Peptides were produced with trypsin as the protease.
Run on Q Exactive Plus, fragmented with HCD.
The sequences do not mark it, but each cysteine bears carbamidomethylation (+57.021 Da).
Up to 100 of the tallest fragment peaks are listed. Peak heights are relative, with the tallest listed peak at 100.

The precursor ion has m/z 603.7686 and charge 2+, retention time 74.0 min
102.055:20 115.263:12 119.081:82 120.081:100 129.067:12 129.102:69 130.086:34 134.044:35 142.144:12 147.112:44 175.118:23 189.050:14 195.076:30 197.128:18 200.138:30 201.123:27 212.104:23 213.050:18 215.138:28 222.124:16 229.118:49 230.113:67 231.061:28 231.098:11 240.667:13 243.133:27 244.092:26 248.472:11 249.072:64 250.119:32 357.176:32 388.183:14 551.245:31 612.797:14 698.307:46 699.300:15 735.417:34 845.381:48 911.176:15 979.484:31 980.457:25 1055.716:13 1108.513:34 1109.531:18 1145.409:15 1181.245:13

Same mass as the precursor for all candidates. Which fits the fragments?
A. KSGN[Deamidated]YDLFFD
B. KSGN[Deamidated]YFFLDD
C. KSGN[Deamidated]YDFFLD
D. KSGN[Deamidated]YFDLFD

B. For the b and y ions, the match counts are 3 for A, 6 for B, 3 for C and 4 for D.

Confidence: 95%
Matched peaks: {"Imm-F": 120.081, "y1": 134.044, "y2-H2O": 231.061, "y2": 249.072, "b4": 388.183, "b5": 551.245, "b6": 698.307, "b7": 845.381}